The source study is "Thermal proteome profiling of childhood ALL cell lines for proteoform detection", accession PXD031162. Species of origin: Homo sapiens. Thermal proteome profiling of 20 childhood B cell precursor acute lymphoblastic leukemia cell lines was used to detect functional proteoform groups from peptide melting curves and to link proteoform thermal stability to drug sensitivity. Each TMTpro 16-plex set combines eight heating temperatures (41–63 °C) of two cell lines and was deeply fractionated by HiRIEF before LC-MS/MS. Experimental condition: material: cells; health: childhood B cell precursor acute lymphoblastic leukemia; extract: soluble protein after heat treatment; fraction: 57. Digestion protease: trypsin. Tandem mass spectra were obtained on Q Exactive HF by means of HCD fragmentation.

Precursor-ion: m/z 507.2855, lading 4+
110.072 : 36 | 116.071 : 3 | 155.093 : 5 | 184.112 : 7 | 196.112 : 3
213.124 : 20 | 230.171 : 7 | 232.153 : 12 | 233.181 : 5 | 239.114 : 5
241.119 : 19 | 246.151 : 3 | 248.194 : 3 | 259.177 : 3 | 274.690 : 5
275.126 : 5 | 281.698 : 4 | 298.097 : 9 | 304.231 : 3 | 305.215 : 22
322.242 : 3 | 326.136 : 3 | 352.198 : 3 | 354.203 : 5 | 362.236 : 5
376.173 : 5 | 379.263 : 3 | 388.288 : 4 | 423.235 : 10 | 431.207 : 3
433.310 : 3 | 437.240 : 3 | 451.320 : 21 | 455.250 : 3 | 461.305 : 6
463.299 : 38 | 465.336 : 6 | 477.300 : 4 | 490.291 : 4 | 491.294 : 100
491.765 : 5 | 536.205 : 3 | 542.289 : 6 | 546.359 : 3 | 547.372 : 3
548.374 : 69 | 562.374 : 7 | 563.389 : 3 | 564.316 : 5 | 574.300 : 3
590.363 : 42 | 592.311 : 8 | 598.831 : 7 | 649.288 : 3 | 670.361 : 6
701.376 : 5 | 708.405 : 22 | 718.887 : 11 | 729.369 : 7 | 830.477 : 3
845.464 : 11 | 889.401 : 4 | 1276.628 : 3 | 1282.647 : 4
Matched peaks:
- 451.32: y1 +K[TMTpro]
- 548.37: y2 +P
- 274.69: y2 2+
- 708.41: y3 +C[Carbamidomethyl]
- 845.46: y4 +H
- 423.24: y4 2+
- 491.77: y5 2+ +H
- 542.29: y6 2+ +T
- 598.83: y7 2+ +I
- 670.36: y8 2+ +E[Methyl]
- 718.89: y9 2+ +P
- 491.29: b1 +[TMTpro]-W
- 590.36: b2 +V
- 830.48: b4 +PE[Methyl]
- 433.31: y1-H2O
- 463.30: a1
- 213.12: internal PE[Methyl]-CO
- 239.11: internal TH
- 241.12: internal PE[Methyl]
- 275.13: internal HH
- 298.10: internal HC[Carbamidomethyl]
- 352.20: internal ITH
- 354.20: internal PE[Methyl]I
- 376.17: internal THH
- 455.25: internal PE[Methyl]IT
- 536.21: internal THHC[Carbamidomethyl]
- 592.31: internal PE[Methyl]ITH
- 729.37: internal PE[Methyl]ITHH
- 110.07: imm(H)
- 305.22: tag ion
Sequence: [TMTpro]-WVPE[Methyl]ITHHC[Carbamidomethyl]PK[TMTpro]
Estimated confidence: fairly high
Alternative assignments: none close
Modified residues: a TMTpro tag on the N-terminus, methylation on E4, carbamidomethylation on C9 and a TMTpro tag on K11
Formula: C81[13C]14H146N20[15N]4O22S
Theoretical neutral mass: 2025.1115 Da
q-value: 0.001
Protein: Cell division control protein 42 homolog (CDC42, P60953)
Position in protein: 97-107